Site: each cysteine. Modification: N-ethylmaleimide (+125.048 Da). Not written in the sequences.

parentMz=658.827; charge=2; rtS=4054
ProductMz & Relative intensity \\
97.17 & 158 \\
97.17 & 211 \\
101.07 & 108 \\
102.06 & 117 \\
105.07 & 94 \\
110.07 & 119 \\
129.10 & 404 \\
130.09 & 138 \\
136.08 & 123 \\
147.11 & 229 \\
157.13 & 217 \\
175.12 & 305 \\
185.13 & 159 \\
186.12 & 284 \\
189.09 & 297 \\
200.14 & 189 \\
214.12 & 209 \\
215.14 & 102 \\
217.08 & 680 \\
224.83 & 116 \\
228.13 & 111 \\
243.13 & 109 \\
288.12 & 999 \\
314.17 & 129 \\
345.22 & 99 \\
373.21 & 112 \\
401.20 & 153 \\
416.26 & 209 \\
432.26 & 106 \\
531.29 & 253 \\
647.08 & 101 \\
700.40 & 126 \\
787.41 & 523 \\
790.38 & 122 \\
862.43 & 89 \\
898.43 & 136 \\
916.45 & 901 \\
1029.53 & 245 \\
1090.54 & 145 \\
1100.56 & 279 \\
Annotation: 175.12 y(1), 345.22 y(3), 416.26 y(4), 531.29 y(5), 787.41 y(7), 916.45 y(8), 1029.53 y(9), 1100.56 y(10), 217.08 b(2), 288.12 b(3), 401.20 b(4), 898.43 y(8)-H2O, 189.09 a(2), 373.21 a(4), 157.13 internal-AL-CO, 185.13 internal-AL, 215.14 internal-LE-CO, 243.13 internal-LE, 314.17 internal-EAL, 101.07 imm(Q), 102.06 imm(E)
Best candidate: SEALEQQDAGLR - 99%
Modifications: none | Elemental formula: C53H89N17O22 | Monoisotopic mass: 1315.6368 Da | Matched intensity: 67% | Bonds covered: 8 of 11 | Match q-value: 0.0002 | From protein: Rho-associated protein kinase (Rok, Q9U779) | Stretches of unproven order: S1-E2, G10-L11

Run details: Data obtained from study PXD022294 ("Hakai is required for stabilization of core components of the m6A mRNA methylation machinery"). Sample source (organism): Drosophila melanogaster. Sample conditions: strain: S2R+; material: cells; genotype: control knockdown (lacZ dsRNA). Proteolysis was carried out with trypsin. Instrument = Q Exactive Plus; fragmentation = HCD.